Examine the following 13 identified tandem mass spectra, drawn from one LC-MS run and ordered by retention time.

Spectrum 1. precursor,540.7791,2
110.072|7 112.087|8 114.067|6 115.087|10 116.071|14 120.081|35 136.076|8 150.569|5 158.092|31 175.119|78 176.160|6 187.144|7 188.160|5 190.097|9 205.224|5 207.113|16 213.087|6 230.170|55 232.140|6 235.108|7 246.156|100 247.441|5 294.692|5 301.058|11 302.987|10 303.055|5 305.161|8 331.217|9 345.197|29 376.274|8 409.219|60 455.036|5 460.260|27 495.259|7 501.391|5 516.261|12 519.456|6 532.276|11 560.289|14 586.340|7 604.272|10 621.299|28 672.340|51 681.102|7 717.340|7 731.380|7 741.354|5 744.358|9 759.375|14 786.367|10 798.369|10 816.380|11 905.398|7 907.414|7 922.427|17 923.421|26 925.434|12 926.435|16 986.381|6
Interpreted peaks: y1 +R 175.119, y3 +SF 409.219, y5 +PD 621.299, b1 +[TMT6plex]-T 331.217, b2 +E 460.260, b4 +PD 672.340, b5 +S 759.375, y1-NH3 158.092, y2-NH3 305.161, y5-NH3 604.272, b5-H2O 741.354, a5 731.380, immonium R-NH3 112.087, immonium F 120.081, cleaved tag 230.170
Plausible peptides:
1. [TMT6plex]-TEPDSFR (0.99)

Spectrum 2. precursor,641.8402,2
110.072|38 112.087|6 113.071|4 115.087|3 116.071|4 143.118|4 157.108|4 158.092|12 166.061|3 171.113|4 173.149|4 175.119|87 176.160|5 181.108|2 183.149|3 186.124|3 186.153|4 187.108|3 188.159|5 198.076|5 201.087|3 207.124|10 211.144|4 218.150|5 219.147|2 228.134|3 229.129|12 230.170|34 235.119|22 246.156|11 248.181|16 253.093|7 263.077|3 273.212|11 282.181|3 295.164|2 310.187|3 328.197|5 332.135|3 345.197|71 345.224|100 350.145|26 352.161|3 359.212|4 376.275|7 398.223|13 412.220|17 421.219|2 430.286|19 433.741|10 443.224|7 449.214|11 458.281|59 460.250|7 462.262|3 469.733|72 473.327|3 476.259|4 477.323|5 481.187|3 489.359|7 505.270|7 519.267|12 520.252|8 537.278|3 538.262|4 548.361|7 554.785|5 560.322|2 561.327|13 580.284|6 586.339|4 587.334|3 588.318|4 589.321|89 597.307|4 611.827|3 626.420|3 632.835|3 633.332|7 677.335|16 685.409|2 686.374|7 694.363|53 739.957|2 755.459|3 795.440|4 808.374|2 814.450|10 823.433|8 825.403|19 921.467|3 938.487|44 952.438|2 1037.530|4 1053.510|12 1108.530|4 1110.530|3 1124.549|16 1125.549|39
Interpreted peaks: y1 +R 175.119, y2 +A 246.156, y3 +V 345.224, y4 +D 460.250, y5 +H 597.307, y6 +P 694.363, y7 +M 825.403, b1 +[TMT6plex]-D 345.197, b2 +L 458.281, b3 +M 589.321, b4 +P 686.374, b5 +H 823.433, b5++ 412.220, b6++ +D 469.733, b7 +V 1037.530, b7++ 519.267, b8++ +A 554.785, y1-H2O 157.108, y1-NH3 158.092, y2-NH3 229.129, y3-NH3 328.197, y4-NH3 443.224, y5-NH3 580.284, y6-NH3 677.335, y7-NH3 808.374, y8-NH3 921.467, a2 430.286, a3 561.327, a5 795.440, p-H2O++ 632.835, p-NH3++ 633.332, int(VA-CO) 143.118, int(VA) 171.113, int(PH-CO) 207.124, int(PH) 235.119, int(HD) 253.093, int(PHD) 350.145, int(HDV) 352.161, int(PHDV) 449.214, int(MPHD) 481.187, int(PHDVA) 520.252, immonium H 110.072, immonium R-NH3 112.087, cleaved tag 230.170
Plausible peptides:
1. [TMT6plex]-DLMPHDVAR (0.99)

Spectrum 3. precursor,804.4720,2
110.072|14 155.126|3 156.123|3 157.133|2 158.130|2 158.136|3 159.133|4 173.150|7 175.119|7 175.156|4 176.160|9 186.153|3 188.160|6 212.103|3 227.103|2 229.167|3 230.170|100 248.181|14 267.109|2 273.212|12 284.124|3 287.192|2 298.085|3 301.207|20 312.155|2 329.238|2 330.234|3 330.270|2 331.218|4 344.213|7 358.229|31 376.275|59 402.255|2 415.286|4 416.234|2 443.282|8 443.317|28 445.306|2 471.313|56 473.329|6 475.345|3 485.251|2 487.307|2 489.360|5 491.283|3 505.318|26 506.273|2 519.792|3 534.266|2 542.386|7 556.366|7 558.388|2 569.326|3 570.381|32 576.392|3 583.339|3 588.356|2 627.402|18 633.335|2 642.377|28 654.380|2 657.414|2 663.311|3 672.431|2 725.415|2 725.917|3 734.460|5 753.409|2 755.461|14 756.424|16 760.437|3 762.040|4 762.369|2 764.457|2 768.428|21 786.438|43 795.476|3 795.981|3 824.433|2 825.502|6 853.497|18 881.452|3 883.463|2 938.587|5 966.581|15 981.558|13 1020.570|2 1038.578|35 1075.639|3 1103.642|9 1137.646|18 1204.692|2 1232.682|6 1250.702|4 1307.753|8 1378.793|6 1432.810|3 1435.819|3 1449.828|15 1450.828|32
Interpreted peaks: y1 +K[TMT6plex] 376.275, y2 +E 505.318, y3 +H 642.377, y4 +L 755.461, y6 +PE 981.558, y6++ 491.283, y7 +G 1038.578, y7++ 519.792, y8 +V 1137.646, y8++ 569.326, y10 +GI 1307.753, y10++ 654.380, b1 +[TMT6plex]-A 301.207, b2 +G 358.229, b3 +I 471.313, b4 +V 570.381, b5 +G 627.402, b7 +PE 853.497, b8 +L 966.581, b9 +H 1103.642, b10 +E 1232.682, y2-H2O 487.307, y7-H2O 1020.570, a1 273.212, a2 330.234, a3 443.317, a4 542.386, a7 825.502, a8 938.587, a9 1075.639, a10 1204.692, p-H2O++ 795.476, int(PE) 227.103, int(HE) 267.109, int(GPE) 284.124, immonium H 110.072, cleaved tag 230.170, p-H2O++ M+1 795.981
Plausible peptides:
1. [TMT6plex]-AGIVGPELHEK[TMT6plex] (0.99)

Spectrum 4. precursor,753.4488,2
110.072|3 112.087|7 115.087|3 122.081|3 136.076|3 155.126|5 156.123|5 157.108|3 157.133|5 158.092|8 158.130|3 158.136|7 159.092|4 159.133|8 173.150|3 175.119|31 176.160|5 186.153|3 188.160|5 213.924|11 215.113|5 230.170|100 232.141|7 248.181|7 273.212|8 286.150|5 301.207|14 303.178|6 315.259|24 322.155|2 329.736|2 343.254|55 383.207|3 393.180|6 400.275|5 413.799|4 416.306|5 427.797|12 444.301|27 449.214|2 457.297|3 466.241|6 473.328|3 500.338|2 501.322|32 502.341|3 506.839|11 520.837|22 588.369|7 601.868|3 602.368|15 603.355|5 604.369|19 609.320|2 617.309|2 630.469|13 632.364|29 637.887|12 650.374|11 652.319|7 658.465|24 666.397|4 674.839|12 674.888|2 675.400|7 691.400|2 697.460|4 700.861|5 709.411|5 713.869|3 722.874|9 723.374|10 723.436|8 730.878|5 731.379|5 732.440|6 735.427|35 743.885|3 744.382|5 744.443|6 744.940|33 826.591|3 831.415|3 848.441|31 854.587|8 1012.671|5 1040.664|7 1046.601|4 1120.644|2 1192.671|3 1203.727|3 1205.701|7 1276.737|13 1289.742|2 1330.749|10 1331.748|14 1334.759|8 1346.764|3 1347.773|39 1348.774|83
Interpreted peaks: y1 +R 175.119, y2 +G 232.141, y3 +A 303.178, y4 +Y 466.241, y5 +W 652.319, y7 +PV 848.441, y8 +K[TMT6plex] 1205.701, y8++ 603.355, b1 +[TMT6plex]-A 301.207, b2 +K[TMT6plex] 658.465, b4 +PV 854.587, b4++ 427.797, b5 +W 1040.664, b5++ 520.837, b6 +Y 1203.727, b6++ 602.368, b7++ +A 637.887, b8++ +G 666.397, y1-H2O 157.108, y1-NH3 158.092, y2-NH3 215.113, y3-NH3 286.150, y4-NH3 449.214, y7-NH3 831.415, a1 273.212, a2 630.469, a4 826.591, a5 1012.671, p-H2O++ 744.443, p-NH3++ 744.940, int(PVW) 383.207, int(PVWYA) 617.309, immonium R-NH3 112.087, immonium Y 136.076, immonium W 159.092, cleaved tag 230.170
Plausible peptides:
1. [TMT6plex]-AK[TMT6plex]PVWYAGR (0.99)

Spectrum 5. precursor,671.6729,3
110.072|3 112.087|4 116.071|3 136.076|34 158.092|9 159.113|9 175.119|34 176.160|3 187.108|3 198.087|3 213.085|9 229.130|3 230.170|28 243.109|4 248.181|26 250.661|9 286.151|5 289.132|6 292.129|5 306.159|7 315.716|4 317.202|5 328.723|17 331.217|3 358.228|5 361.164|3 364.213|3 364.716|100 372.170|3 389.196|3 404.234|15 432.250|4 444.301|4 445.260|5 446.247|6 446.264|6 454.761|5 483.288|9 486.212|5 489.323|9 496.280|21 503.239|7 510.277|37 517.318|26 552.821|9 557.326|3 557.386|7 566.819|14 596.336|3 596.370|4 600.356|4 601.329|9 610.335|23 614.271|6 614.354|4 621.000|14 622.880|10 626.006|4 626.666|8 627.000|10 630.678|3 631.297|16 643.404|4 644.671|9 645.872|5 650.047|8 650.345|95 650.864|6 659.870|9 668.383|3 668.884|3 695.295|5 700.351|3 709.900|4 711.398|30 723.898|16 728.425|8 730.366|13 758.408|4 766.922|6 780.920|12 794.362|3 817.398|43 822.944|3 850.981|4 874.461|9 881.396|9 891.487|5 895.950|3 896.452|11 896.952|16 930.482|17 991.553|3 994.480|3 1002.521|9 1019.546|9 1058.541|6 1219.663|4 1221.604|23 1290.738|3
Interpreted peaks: y1 +R 175.119, y2 +M 306.159, y5 +QNM[Oxidation] 695.295, y6 +V 794.362, y7 +S 881.396, y8 +I 994.480, b2++ +[TMT6plex]-NR 250.661, b4 +LD 728.425, b4++ 364.716, b5 +Y 891.487, b5++ 446.247, b6 +Q 1019.546, b6++ 510.277, b7++ +I 566.819, b8 +S 1219.663, b8++ 610.335, b9++ +V 659.870, b10++ +Q 723.898, b11++ +N 780.920, y1-NH3 158.092, y2-NH3 289.132, y3-CH4SO 389.196, y4-CH4SO 503.239, y5-CH4SO 631.297, y6-CH4SO 730.366, y7-CH4SO 817.398, y8-CH4SO 930.482, y9-CH4SO 1058.541, y10-CH4SO 1221.604, b2-NH3 483.288, b3-NH3 596.370, b4-NH3 711.398, b5-NH3 874.461, b6-NH3 1002.521, b8-H2O++ 601.329, b9-H2O++ 650.864, a6 991.553, p-CH4SO+++ 650.345, int(SV-CO) 159.113, int(SV) 187.108, int(QN) 243.109, int(YQ) 292.129, immonium R-NH3 112.087, immonium Y 136.076, cleaved tag 230.170
Plausible peptides:
1. [TMT6plex]-NRLDYQISVQNM[Oxidation]MR (0.98)

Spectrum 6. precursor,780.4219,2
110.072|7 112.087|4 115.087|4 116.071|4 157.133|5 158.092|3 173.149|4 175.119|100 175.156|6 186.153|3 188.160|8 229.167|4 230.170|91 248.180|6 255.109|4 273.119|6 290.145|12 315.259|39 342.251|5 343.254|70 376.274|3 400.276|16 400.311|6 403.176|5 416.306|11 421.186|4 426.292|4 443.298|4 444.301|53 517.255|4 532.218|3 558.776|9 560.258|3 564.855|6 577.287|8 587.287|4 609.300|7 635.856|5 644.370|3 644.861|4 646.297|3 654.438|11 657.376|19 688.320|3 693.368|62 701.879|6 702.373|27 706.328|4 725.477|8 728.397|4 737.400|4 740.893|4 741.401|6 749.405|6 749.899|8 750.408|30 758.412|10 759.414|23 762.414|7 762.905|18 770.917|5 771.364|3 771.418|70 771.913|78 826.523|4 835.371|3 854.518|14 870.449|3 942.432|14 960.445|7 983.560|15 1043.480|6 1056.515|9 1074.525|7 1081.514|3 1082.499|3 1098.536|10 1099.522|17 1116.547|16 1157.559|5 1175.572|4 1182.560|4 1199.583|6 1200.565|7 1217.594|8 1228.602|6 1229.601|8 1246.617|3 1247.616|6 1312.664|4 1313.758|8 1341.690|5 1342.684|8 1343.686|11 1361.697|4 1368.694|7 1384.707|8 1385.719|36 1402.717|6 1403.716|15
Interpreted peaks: y1 +R 175.119, y2 +D 290.145, y4 +MR 577.287, y5 +E 706.328, y6 +E 835.371, y9 +PLA 1116.547, y9++ 558.776, y10 +T 1217.594, y10++ 609.300, b1 +[TMT6plex]-L 343.254, b2 +T 444.301, b4 +PL 654.438, b5 +A 725.477, b6 +E 854.518, b7 +E 983.560, b9++ +MR 635.856, b10 +D 1385.719, b10++ 693.368, y1-NH3 158.092, y2-NH3 273.119, y4-NH3 560.258, y5-H2O 688.320, y9-H2O 1098.536, y9-NH3 1099.522, y10-H2O 1199.583, y10-NH3 1200.565, b2-H2O 426.292, b10-NH3 1368.694, a1 315.259, a2 416.306, a6 826.523, p-H2O++ 771.418, p-NH3++ 771.913, int(MRD) 403.176, int(EMRD) 532.218, immonium R-NH3 112.087, cleaved tag 230.170
Plausible peptides:
1. [TMT6plex]-LTPLAEEMRDR (0.99)

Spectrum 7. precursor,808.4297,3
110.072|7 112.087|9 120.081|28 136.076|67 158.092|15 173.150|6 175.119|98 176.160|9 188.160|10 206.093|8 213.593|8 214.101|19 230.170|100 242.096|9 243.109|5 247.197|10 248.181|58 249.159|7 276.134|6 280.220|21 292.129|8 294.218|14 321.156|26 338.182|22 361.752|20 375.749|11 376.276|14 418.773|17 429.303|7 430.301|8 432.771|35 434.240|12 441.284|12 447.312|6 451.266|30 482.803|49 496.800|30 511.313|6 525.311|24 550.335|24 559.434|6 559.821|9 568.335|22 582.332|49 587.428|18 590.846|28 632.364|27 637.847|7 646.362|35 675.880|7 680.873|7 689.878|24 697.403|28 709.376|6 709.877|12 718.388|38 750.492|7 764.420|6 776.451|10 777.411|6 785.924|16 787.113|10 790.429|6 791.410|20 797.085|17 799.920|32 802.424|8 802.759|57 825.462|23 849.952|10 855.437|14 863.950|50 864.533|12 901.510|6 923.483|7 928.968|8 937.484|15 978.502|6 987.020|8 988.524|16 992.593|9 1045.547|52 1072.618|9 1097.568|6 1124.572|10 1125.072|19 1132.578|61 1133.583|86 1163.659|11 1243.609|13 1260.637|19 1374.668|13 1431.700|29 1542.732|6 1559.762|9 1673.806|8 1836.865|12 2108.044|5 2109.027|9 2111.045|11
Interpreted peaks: y1 +R 175.119, y2 +Y 338.182, y3 +L 451.266, y4 +V 550.335, y5 +F 697.403, y6 +Q 825.462, y7 +Y 988.524, y8 +G 1045.547, y9 +S 1132.578, y10 +Q 1260.637, y11 +N 1374.668, y12 +G 1431.700, y13 +Q 1559.762, y14 +N 1673.806, y15 +Y 1836.865, b1 +[TMT6plex]-K[TMT6plex] 587.428, b1++ 294.218, b2 +Y 750.492, b2++ 375.749, b3 +N 864.533, b3++ 432.771, b4 +Q 992.593, b4++ 496.800, b5++ +G 525.311, b6 +N 1163.659, b6++ 582.332, b7++ +Q 646.362, b8++ +S 689.878, b9++ +G 718.388, b10++ +Y 799.920, b11++ +Q 863.950, b12++ +F 937.484, b13++ +V 987.020, y1-NH3 158.092, y2-NH3 321.156, y3-NH3 434.240, y10-NH3 1243.609, y13-NH3 1542.732, b7-NH3++ 637.847, b8-H2O++ 680.873, b9-H2O++ 709.376, b9-NH3++ 709.877, b10-NH3++ 791.410, b11-NH3++ 855.437, b12-NH3++ 928.968, b13-NH3++ 978.502, a1 559.434, p-H2O+++ 802.424, p-NH3+++ 802.759, int(NQ) 243.109, int(QF) 276.134, int(YQ) 292.129, immonium R-NH3 112.087, immonium F 120.081, immonium Y 136.076, cleaved tag 230.170, y9 M+1 1133.583
Plausible peptides:
1. [TMT6plex]-K[TMT6plex]YNQGNQSGYQFVLYR (0.99)

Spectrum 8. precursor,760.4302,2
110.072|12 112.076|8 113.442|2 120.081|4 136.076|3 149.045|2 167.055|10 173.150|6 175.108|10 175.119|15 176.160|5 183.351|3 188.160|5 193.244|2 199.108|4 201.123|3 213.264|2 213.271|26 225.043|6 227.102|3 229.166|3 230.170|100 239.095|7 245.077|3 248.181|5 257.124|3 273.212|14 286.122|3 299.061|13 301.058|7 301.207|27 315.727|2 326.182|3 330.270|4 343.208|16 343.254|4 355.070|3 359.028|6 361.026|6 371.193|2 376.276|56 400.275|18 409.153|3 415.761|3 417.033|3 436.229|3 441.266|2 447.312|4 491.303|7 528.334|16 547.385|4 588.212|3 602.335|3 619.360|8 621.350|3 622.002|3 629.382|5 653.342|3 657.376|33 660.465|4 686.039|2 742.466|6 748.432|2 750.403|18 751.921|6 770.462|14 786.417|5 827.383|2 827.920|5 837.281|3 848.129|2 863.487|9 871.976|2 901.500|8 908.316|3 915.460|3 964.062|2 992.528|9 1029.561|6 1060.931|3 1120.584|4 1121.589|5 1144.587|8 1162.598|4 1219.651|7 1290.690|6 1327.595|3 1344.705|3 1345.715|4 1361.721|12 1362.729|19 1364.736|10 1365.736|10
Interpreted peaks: y1 +K[TMT6plex] 376.276, y2 +D 491.303, y3 +Q 619.360, y4 +M 750.403, y5 +I 863.487, y6 +E 992.528, y7 +Q 1120.584, y8 +V 1219.651, b1 +[TMT6plex]-A 301.207, b2 +V 400.275, b3 +Q 528.334, b4 +E 657.376, b5 +I 770.462, b6 +M 901.500, b7 +Q 1029.561, b8 +D 1144.587, y3-NH3 602.335, a1 273.212, a4 629.382, a5 742.466, p-NH3++ 751.921, int(QEI) 371.193, cleaved tag 230.170, y7 M+1 1121.589
Plausible peptides:
1. [TMT6plex]-AVQEIMQDK[TMT6plex] (0.99)

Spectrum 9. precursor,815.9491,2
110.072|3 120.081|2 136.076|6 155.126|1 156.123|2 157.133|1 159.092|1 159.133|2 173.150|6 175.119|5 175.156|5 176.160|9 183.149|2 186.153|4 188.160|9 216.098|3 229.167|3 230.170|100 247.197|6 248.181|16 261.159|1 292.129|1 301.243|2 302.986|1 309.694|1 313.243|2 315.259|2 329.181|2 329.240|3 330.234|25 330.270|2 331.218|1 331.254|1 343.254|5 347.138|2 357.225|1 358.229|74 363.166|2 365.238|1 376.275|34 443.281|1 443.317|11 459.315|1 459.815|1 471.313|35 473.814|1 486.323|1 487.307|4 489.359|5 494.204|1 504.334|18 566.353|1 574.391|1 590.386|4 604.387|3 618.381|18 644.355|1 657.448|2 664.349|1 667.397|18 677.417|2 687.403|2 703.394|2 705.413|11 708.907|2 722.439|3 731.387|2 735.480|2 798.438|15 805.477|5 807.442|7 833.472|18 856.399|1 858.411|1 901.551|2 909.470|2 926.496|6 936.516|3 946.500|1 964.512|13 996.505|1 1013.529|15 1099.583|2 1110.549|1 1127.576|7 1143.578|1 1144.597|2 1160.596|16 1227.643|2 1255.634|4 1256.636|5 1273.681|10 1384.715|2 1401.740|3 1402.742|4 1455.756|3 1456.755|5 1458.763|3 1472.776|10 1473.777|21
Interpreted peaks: y1 +K[TMT6plex] 376.275, y2 +Q 504.334, y3 +Y 667.397, y4 +M 798.438, y5 +Q 926.496, y6 +S 1013.529, y7 +F 1160.596, y8 +I 1273.681, b1 +[TMT6plex]-Q 358.229, b2 +I 471.313, b3 +F 618.381, b4 +S 705.413, b5 +Q 833.472, b6 +M 964.512, b7 +Y 1127.576, b8 +Q 1255.634, y2-H2O 486.323, y2-NH3 487.307, y5-NH3 909.470, y6-NH3 996.505, y7-NH3 1143.578, b4-H2O 687.403, b6-H2O 946.500, b7-NH3 1110.549, a1 330.234, a2 443.317, a3 590.386, a4 677.417, a5 805.477, a6 936.516, a7 1099.583, a8 1227.643, p-NH3++ 807.442, int(SQ) 216.098, int(IF) 261.159, int(YQ) 292.129, int(SQM) 347.138, int(FSQ) 363.166, int(FSQM) 494.204, immonium F 120.081, immonium Y 136.076, cleaved tag 230.170, b8 M+1 1256.636
Plausible peptides:
1. [TMT6plex]-QIFSQMYQK[TMT6plex] (0.99)

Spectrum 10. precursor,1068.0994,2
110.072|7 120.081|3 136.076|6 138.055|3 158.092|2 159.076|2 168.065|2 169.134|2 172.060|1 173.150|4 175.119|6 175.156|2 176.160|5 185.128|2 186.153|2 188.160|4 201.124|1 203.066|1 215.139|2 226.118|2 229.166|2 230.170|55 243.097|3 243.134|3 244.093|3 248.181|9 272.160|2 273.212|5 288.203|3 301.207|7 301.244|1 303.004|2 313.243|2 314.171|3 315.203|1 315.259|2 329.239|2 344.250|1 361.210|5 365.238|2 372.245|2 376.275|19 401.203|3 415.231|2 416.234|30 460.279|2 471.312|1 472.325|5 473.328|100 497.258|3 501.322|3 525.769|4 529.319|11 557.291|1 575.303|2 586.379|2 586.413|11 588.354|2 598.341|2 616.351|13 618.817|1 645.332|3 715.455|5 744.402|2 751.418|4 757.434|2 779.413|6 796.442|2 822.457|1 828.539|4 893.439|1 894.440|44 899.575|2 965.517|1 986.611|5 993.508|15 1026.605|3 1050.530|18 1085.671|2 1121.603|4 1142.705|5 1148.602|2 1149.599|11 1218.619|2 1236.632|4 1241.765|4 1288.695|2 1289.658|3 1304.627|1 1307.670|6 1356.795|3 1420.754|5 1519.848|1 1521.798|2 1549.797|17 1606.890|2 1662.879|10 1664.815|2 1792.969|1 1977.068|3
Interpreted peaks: y1 +K[TMT6plex] 376.275, y2 +P 473.328, y3 +I 586.413, y4 +E 715.455, y5 +L 828.539, y6 +A 899.575, y7 +S 986.611, y8 +V 1085.671, y9 +G 1142.705, y10 +V 1241.765, y11 +D 1356.795, y12 +Y 1519.848, y13 +S 1606.890, b1 +[TMT6plex]-A 301.207, b2 +D 416.234, b3 +L 529.319, b4 +S 616.351, b5 +Y 779.413, b6 +D 894.440, b7 +V 993.508, b8 +G 1050.530, b9 +V 1149.599, b10 +S 1236.632, b11 +A 1307.670, b12 +L 1420.754, b13 +E 1549.797, b14 +I 1662.879, b4-H2O 598.341, b10-H2O 1218.619, b11-H2O 1289.658, a1 273.212, a3 501.322, a4 588.354, a5 751.418, a7 965.517, a9 1121.603, a13 1521.798, int(SA) 159.076, int(AL) 185.128, int(LS) 201.124, int(LE-CO) 215.139, int(LE) 243.134, int(SAL) 272.160, int(ALE) 314.171, int(SALE) 401.203, immonium Y 136.076, cleaved tag 230.170
Plausible peptides:
1. [TMT6plex]-ADLSYDVGVSALEIPK[TMT6plex] (0.99)

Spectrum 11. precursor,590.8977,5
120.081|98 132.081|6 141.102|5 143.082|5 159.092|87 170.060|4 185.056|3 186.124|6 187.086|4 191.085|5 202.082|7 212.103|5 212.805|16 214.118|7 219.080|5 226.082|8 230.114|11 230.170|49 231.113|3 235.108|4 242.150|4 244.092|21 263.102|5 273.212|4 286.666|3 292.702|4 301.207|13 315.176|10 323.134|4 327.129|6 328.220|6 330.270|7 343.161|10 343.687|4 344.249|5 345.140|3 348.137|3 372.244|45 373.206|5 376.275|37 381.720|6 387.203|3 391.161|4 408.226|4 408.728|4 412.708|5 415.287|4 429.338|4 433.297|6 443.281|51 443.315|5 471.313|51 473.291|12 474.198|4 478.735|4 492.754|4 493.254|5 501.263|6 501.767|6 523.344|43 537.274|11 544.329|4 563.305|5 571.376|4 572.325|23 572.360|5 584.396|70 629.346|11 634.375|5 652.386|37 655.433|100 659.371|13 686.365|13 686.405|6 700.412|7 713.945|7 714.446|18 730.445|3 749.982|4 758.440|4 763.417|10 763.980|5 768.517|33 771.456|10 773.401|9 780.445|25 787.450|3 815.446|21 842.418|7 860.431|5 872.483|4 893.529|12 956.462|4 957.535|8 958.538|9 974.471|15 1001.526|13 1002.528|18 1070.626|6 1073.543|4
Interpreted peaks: y1 +K[TMT6plex] 376.275, y2 +F 523.344, y3 +E 652.386, y4 +Q 780.445, y5 +I 893.529, b1 +[TMT6plex]-A 301.207, b2 +A 372.244, b3 +A 443.281, b4 +E 572.325, b5 +G 629.346, b6 +G 686.365, b7 +S 773.401, b8 +S 860.431, b9 +N 974.471, b10 +V 1073.543, y3-H2O 634.375, y4-NH3 763.417, y4-H2O++ 381.720, b8-H2O 842.418, b9-H2O 956.462, a1 273.212, a2 344.249, a3 415.287, a4 544.329, int(GGS) 202.082, int(EGG-H2O) 226.082, int(EGG) 244.092, int(DQT-H2O) 327.129, int(DQT) 345.140, int(FDQ) 391.161, immonium F 120.081, cleaved tag 230.170
Plausible peptides:
1. [TMT6plex]-AAAEGGSSNVFSMFDQTQIQEFK[TMT6plex] (0.99)

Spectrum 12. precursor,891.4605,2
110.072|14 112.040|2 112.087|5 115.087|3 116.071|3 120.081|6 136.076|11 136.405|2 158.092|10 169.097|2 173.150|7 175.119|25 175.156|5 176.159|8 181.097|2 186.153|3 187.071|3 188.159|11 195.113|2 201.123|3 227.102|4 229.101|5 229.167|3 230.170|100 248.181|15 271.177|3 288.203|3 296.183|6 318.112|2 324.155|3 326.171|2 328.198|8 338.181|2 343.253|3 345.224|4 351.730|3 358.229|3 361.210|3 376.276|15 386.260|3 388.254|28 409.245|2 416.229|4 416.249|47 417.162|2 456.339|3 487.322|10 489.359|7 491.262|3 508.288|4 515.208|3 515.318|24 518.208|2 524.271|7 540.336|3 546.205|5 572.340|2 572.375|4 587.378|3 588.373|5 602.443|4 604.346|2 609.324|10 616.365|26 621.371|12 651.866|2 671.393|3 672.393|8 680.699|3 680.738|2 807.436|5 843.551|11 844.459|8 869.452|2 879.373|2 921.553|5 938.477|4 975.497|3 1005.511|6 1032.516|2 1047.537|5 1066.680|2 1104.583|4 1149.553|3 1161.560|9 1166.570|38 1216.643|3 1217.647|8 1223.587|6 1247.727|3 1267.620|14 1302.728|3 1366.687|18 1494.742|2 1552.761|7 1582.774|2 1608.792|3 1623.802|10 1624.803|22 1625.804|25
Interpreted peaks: y1 +R 175.119, y2 +L 288.203, y3 +G 345.224, y4 +Y 508.288, y5 +L 621.371, y7 +GE 807.436, y8 +M 938.477, y10 +PM 1166.570, y11 +T 1267.620, y12 +V 1366.687, b1 +[TMT6plex]-W 416.249, b2 +V 515.318, b3 +T 616.365, b5 +PM 844.459, b6 +M 975.497, b7 +G 1032.516, b8 +E 1161.560, b11 +LYG 1494.742, y1-NH3 158.092, y2-NH3 271.177, y3-NH3 328.198, y4-NH3 491.262, y5-NH3 604.346, y10-NH3 1149.553, a1 388.254, a2 487.322, a3 588.373, int(GE) 187.071, int(VT) 201.123, int(PM) 229.101, int(MGE) 318.112, int(PMMG) 417.162, int(PMMGE) 546.205, immonium R-NH3 112.087, immonium Y 136.076, cleaved tag 230.170
Plausible peptides:
1. [TMT6plex]-WVTPMMGELYGLR (0.99)

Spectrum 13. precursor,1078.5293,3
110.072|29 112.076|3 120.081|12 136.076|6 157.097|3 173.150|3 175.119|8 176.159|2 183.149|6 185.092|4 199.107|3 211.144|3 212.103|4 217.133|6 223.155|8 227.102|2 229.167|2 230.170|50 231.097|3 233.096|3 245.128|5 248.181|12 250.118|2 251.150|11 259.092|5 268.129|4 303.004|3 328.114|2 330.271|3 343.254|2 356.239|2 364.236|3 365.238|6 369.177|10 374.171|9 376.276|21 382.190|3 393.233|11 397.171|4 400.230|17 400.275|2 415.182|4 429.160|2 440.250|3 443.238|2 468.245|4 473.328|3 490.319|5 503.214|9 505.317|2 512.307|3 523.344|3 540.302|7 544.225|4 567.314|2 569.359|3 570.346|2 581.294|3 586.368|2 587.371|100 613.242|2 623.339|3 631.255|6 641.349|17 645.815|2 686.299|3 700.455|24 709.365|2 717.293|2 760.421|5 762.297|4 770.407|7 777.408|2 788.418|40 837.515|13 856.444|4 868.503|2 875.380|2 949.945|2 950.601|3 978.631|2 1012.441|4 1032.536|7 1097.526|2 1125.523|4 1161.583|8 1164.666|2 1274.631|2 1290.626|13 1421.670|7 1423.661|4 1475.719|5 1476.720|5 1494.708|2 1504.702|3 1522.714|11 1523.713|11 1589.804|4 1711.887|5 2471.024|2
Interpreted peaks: y1 +K[TMT6plex] 376.276, y2 +N 490.319, y3 +P 587.371, y4 +L 700.455, y5 +H 837.515, y6 +I 950.601, y13 1711.887, y13++ 856.444, b1 +[TMT6plex]-Y 393.233, b2 +F 540.302, b3 +T 641.349, b4 +F 788.418, b6 +PF 1032.536, b7 +E 1161.583, b8 +E 1290.626, b9 +M 1421.670, b10 +T 1522.714, y3-H2O 569.359, y3-NH3 570.346, b3-H2O 623.339, b4-H2O 770.407, b10-H2O 1504.702, a1 365.238, a2 512.307, a4 760.421, a10 1494.708, int(PS-CO) 157.097, int(LP-CO) 183.149, int(PS) 185.092, int(TP) 199.107, int(LP) 211.144, int(PN) 212.103, int(FP-CO) 217.133, int(IH-CO) 223.155, int(TE) 231.097, int(MT) 233.096, int(FP) 245.128, int(IH) 251.150, int(EE) 259.092, int(IHL) 364.236, int(PFE) 374.171, int(MIH) 382.190, int(PSTE) 415.182, int(PFEE) 503.214, int(PSTEE) 544.225, int(PSTEES) 631.255, immonium H 110.072, immonium F 120.081, immonium Y 136.076, cleaved tag 230.170, b10 M+1 1523.713
Plausible peptides:
1. [TMT6plex]-YFTFPFEEMTPSTEESMIHLPNK[TMT6plex] (0.99)

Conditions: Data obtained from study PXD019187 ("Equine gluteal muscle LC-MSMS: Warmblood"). The analysed material came from Equus caballus. Snap-frozen gluteal muscle in RIPA buffer; FASP trypsin digest; C18 desalting; TMT10 labelling, pooled; OFFGEL fractionation into 12 fractions; EASY-nLC 1200 C18 nano-LC; Q Exactive HF-X, top 20 HCD. Conditions of this sample: strain: Warmblood; material: gluteus medius muscle; mixed groups: myofibrillar myopathy and control horses in one TMT10 set; extract: RIPA buffer protein extract, tryptic peptides. Peptides were produced with trypsin as the protease.